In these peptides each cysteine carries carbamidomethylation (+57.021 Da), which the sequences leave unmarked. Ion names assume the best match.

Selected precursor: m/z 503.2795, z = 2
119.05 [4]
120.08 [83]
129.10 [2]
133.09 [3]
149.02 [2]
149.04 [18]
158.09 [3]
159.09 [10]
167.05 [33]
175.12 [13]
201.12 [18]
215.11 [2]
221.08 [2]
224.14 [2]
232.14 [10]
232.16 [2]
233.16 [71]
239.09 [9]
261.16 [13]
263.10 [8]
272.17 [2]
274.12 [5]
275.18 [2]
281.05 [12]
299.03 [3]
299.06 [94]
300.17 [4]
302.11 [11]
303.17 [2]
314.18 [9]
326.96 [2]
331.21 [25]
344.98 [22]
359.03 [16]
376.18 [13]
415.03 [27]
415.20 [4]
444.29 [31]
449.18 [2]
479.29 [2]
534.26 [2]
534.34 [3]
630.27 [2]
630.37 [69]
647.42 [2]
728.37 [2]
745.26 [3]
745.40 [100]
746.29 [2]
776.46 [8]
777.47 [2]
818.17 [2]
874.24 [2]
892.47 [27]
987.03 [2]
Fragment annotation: 175.12 = y1, 232.14 = y2, 331.21 = y3, 444.29 = y4, 630.37 = y5, 745.40 = y6, 892.47 = y7, 261.16 = b2, 376.18 = b3, 158.09 = y1-17, 215.11 = y2-17, 314.18 = y3-17, 728.37 = y6-17, 233.16 = a2, 263.10 = internal-FD, 272.17 = internal-WI-28, 274.12 = internal-DW-28, 300.17 = internal-WI, 302.11 = internal-DW, 415.20 = internal-DWI, 449.18 = internal-FDW, 120.08 = imm(F), 159.09 = imm(W)
Shortlist:
  LFDWIVGR	near certain, 99%
Mods: none
Cleavages seen: 7 of 7
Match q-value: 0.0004
Protein's organism: Dictyostelium discoideum
Measured neutral mass: 1004.544 Da

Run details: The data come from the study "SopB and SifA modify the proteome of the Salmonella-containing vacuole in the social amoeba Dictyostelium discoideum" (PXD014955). Species listed for the study: Dictyostelium discoideum and Salmonella enterica subsp. enterica serovar Typhimurium str. 14028S. Conditions of this sample: fraction: gel slice 3. Protein digestion was performed with trypsin. Instrument = Q Exactive; fragmentation = HCD.